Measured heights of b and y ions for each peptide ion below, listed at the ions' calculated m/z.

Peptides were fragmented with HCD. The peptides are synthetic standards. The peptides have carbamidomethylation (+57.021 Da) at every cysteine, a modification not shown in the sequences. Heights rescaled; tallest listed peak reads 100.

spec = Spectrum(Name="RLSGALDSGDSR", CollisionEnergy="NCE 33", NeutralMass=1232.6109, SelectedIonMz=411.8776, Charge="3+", productMz=[175.119, 243.145, 261.119, 262.151, 270.192, 357.224, 377.178, 414.246, 434.199, 485.283, 521.231, 598.367, 636.258, 713.394, 749.342], rel_int=[8, 1, 3, 79, 1, 1, 10, 24, 21, 100, 33, 16, 26, 12, 1], annotation=["y1", "b5^2", "y5^2", "y2", "b2", "b3", "y3", "b4", "y4", "b5", "y5", "b6", "y6", "b7", "y7"])

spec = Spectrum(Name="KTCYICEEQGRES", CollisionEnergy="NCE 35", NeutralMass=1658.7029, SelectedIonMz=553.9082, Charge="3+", productMz=[106.050, 195.594, 230.150, 235.092, 277.126, 288.640, 333.668, 353.162, 390.181, 391.194, 413.683, 417.683, 448.215, 478.204, 497.698, 542.726, 553.244, 554.240, 576.274, 666.328, 705.316, 713.316, 777.837, 826.359, 834.359, 955.401, 994.389], rel_int=[13, 1, 7, 3, 1, 9, 7, 2, 16, 8, 5, 1, 100, 1, 7, 1, 37, 11, 74, 46, 36, 2, 1, 10, 24, 7, 4], annotation=["y1", "b3^2", "b2", "y2", "b4^2", "y5^2", "b5^2", "y6^2", "b3", "y3", "b6^2", "y7^2", "y4", "b7^2", "y8^2", "b8^2", "b4", "y9^2", "y5", "b5", "y6", "b11^2", "b12^2", "b6", "y7", "b7", "y8"])

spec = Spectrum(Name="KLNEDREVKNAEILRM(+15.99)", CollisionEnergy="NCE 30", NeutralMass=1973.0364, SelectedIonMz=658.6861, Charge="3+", productMz=[166.053, 242.186, 243.140, 322.154, 356.229, 378.704, 435.238, 443.225, 485.272, 492.759, 495.774, 545.308, 548.323, 556.807, 600.299, 613.828, 649.347, 677.365, 687.880, 713.868, 745.393, 748.402, 756.400, 770.410, 809.914, 862.445, 866.936, 885.442, 923.478, 984.511, 990.540, 1112.606], rel_int=[44, 17, 2, 4, 4, 3, 11, 12, 4, 12, 14, 8, 23, 58, 14, 22, 30, 28, 25, 24, 16, 32, 6, 13, 12, 36, 100, 11, 70, 18, 4, 5], annotation=["y1", "b2", "b4^2", "y2", "b3", "b6^2", "y3", "b7^2", "b4", "b8^2", "y8^2", "y9^2", "y4", "b9^2", "b5", "b10^2", "b11^2", "y5", "y11^2", "b12^2", "y12^2", "y6", "b6", "b13^2", "y13^2", "y7", "y14^2", "b7", "y15^2", "b8", "y8", "b9"])

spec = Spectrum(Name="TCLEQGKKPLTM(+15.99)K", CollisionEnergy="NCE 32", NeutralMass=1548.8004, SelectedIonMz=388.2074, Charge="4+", productMz=[147.113, 262.086, 294.148, 303.170, 348.183, 367.217, 375.170, 392.553, 395.196, 430.248, 459.776, 483.592, 508.280, 523.805, 588.326, 605.333, 644.868], rel_int=[39, 59, 17, 50, 15, 9, 17, 11, 49, 30, 32, 27, 27, 32, 65, 100, 10], annotation=["y1", "b2", "y2", "y5^2", "b9^3", "y6^2", "b3", "y10^3", "y3", "y11^3", "y8^2", "y12^3", "y4", "y9^2", "y10^2", "y5", "y11^2"])

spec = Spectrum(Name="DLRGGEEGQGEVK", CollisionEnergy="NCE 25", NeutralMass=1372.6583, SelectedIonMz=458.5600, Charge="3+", productMz=[147.113, 193.113, 216.626, 229.118, 246.181, 250.135, 280.656, 309.166, 314.656, 373.688, 375.224, 379.177, 385.219, 407.688, 432.245, 442.241, 471.717, 495.230, 499.262, 560.304, 573.281, 617.325, 628.305, 629.823, 746.368, 757.348, 814.369, 942.428, 999.449, 1128.492], rel_int=[21, 1, 1, 10, 33, 2, 7, 10, 15, 3, 4, 23, 12, 14, 100, 3, 6, 1, 17, 26, 27, 82, 85, 2, 17, 32, 16, 1, 1, 3], annotation=["y1", "b3^2", "y4^2", "b2", "y2", "b5^2", "y5^2", "y6^2", "b6^2", "y7^2", "y3", "b7^2", "b3", "b8^2", "y4", "b4", "b9^2", "y10^2", "b5", "y5", "y11^2", "y6", "b6", "y12^2", "y7", "b7", "b8", "b9", "b10", "b11"])

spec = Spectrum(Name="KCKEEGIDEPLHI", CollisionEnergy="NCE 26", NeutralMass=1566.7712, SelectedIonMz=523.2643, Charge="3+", productMz=[132.102, 240.152, 269.161, 273.639, 289.133, 338.160, 362.187, 366.671, 382.245, 417.228, 418.729, 423.213, 447.240, 479.298, 480.726, 511.761, 545.248, 546.270, 576.283, 593.774, 608.340, 640.330, 650.316, 675.313, 718.846, 720.345, 723.367, 732.334, 836.451, 845.419, 893.473, 960.445, 1022.515, 1089.488, 1151.558], rel_int=[15, 10, 88, 4, 14, 18, 7, 14, 6, 5, 5, 66, 2, 84, 75, 2, 40, 9, 2, 32, 27, 5, 77, 11, 21, 42, 100, 15, 5, 8, 11, 2, 1, 3, 1], annotation=["y1", "y4^2", "y2", "b4^2", "b2", "b5^2", "y6^2", "b6^2", "y3", "b3", "y7^2", "b7^2", "y8^2", "y4", "b8^2", "y9^2", "b9^2", "b4", "y10^2", "b10^2", "y5", "y11^2", "b11^2", "b5", "b12^2", "y12^2", "y6", "b6", "y7", "b7", "y8", "b8", "y9", "b9", "y10"])

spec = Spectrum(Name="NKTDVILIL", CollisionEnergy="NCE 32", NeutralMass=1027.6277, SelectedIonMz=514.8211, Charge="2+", productMz=[132.102, 243.145, 245.186, 279.648, 336.190, 344.193, 358.270, 392.732, 459.220, 558.288, 671.372, 784.456, 897.540], rel_int=[16, 10, 32, 1, 2, 2, 1, 2, 8, 39, 100, 69, 4], annotation=["y1", "b2", "y2", "b5^2", "b6^2", "b3", "y3", "b7^2", "b4", "b5", "b6", "b7", "b8"])

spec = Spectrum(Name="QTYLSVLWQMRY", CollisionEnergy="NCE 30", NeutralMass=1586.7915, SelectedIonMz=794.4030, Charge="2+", productMz=[182.081, 230.114, 338.182, 393.177, 448.726, 469.223, 506.261, 593.293, 597.281, 692.361, 703.866, 730.374, 783.361, 805.445, 896.445, 995.513, 1082.545, 1195.629, 1250.624, 1358.693, 1459.740], rel_int=[1, 31, 11, 19, 1, 15, 4, 2, 30, 1, 6, 1, 70, 1, 75, 35, 100, 40, 1, 42, 5], annotation=["y1", "b2", "y2", "b3", "y6^2", "y3", "b4", "b5", "y4", "b6", "b11^2", "y11^2", "y5", "b7", "y6", "y7", "y8", "y9", "b10", "y10", "y11"])

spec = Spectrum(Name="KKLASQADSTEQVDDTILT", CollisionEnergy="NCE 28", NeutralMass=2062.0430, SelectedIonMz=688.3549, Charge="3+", productMz=[120.066, 129.102, 233.150, 580.301, 644.331, 677.335, 693.865, 751.378, 808.892, 842.473, 859.416, 915.958, 972.500], rel_int=[89, 100, 60, 7, 25, 7, 17, 19, 21, 21, 86, 92, 25], annotation=["y1", "b2^2", "y2", "b11^2", "b12^2", "y6", "b13^2", "b14^2", "b15^2", "b8", "b16^2", "b17^2", "b18^2"])

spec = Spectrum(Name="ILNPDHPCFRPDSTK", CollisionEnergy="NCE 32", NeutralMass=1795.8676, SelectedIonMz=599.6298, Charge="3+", productMz=[147.113, 227.175, 248.160, 335.193, 341.218, 505.740, 547.272, 554.266, 622.796, 680.309, 690.357, 703.373, 728.836, 731.848, 775.364, 785.857, 825.888, 842.399, 850.442, 1010.472, 1107.525, 1244.584, 1359.611, 1456.664], rel_int=[6, 42, 2, 12, 10, 1, 6, 31, 70, 11, 1, 3, 100, 1, 1, 68, 1, 27, 4, 6, 58, 7, 1, 1], annotation=["y1", "b2", "y2", "y3", "b3", "y8^2", "y5", "y9^2", "y10^2", "y11^2", "b6", "y6", "y12^2", "b12^2", "b13^2", "y13^2", "b14^2", "y14^2", "y7", "y8", "y9", "y10", "y11", "y12"])

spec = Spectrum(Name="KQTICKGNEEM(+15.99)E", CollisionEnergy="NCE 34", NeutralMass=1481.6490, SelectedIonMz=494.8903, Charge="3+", productMz=[148.060, 257.161, 295.096, 358.208, 471.293, 530.266, 594.788, 631.323, 668.305], rel_int=[100, 16, 14, 13, 17, 53, 42, 11, 11], annotation=["y1", "b2", "y2", "b3", "b4", "b9^2", "b10^2", "b5", "b11^2"])